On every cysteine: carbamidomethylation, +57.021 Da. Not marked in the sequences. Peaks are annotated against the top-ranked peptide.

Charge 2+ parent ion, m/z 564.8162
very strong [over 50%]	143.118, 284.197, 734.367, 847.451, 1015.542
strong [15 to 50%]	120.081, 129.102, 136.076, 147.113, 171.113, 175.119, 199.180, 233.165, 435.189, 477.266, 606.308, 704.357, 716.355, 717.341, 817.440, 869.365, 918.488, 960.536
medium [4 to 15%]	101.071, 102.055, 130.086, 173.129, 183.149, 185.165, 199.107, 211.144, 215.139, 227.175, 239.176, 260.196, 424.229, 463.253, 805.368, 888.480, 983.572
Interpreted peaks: {"147.113": "y1", "260.196": "y2", "704.357": "y7", "817.440": "y8", "918.488": "y9", "1015.542": "y10", "211.144": "b2", "129.102": "y1-H2O", "130.086": "y1-NH3", "183.149": "a2", "284.197": "a3", "102.055": "imm. E"}
ID: LPTINGSGELK (0.99)
Mods: none
Explained intensity: 31%
Bonds covered: 6 of 10
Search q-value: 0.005

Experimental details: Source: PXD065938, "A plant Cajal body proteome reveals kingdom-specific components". The biological material was derived from Nicotiana benthamiana. Conditions of this sample: material: leaf nuclear fractions and isolated Cajal bodies; extract: fluorescence-activated sorted nuclei and particles, crosslink reversed; method: label-free, Orbitrap Exploris 480, top20 HCD; pooled peak list. Proteolysis: trypsin. Fragments with a clear isotope pattern were recalculated as singly charged ions.